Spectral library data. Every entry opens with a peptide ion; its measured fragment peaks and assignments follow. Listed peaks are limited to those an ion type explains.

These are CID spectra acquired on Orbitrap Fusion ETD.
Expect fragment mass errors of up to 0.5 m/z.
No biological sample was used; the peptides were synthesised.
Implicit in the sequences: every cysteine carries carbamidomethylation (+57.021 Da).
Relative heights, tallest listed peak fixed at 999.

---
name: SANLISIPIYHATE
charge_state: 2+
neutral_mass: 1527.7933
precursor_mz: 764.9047
mz: [358.2,386.2,471.3,481.3,482.3,499.2,568.3,586.4,681.4,691.5,699.4,700.4,721.5,733.2,755.6,830.4,831.4,943.5,944.5,1012.5,1030.4,1031.5,1143.6,1144.5]
intensity: [66,171,57,62,76,198,198,90,405,105,157,79,57,56,305,999,197,213,56,52,756,184,235,53]
ann: ["a4","b4","a5","b5-H2O","b5-NH3","b5","b6-H2O","b6","b7-H2O","b13++","b7","b7 isotope","y13++","y6","precursor-H2O++","y7","y7 isotope","y8","y8 isotope","y9-H2O","y9","y9 isotope","y10","y10 isotope"]
How sure: 0.99